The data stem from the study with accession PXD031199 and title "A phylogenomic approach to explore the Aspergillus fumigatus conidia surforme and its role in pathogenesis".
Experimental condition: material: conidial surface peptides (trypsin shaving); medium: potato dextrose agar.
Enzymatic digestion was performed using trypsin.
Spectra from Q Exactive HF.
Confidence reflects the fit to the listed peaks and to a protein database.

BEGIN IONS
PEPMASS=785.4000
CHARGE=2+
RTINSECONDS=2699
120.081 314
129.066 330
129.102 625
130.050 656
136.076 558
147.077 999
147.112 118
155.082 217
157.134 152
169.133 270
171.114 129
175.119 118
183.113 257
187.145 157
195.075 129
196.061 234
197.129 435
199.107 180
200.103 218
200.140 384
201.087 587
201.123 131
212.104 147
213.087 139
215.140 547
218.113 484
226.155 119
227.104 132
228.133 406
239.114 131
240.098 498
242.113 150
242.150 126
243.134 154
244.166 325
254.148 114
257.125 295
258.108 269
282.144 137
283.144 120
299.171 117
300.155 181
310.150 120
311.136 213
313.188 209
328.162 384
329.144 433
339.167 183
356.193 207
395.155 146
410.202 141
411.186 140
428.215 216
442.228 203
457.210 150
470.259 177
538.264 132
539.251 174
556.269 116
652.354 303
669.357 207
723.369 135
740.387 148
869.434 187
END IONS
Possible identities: {"QVAEQLAEQVQQAQ": "99%"}
Mass error: +3.8 ppm
Matched intensity: 48%
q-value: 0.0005
Peptide ends: one end was not made by the enzyme
Ions assigned:
ion	m/z
y1-H2O	129.066
y1-NH3	130.050
y1	147.077
y2-H2O	200.103
a2	200.140
y2-NH3	201.087
y2	218.113
b2	228.133
b3-NH3	282.144
b3	299.171
int(VAE)	300.155
int(QLA)	313.188
y3-H2O	328.162
y3-NH3	329.144
int(QVQ)	356.193
b4-H2O	410.202
b4-NH3	411.186
b4	428.215
int(AEQL)	442.228
y4-NH3	457.210
b5-H2O	538.264
b5-NH3	539.251
b5	556.269
b6	669.357
b7-NH3	723.369
b7	740.387
b8	869.434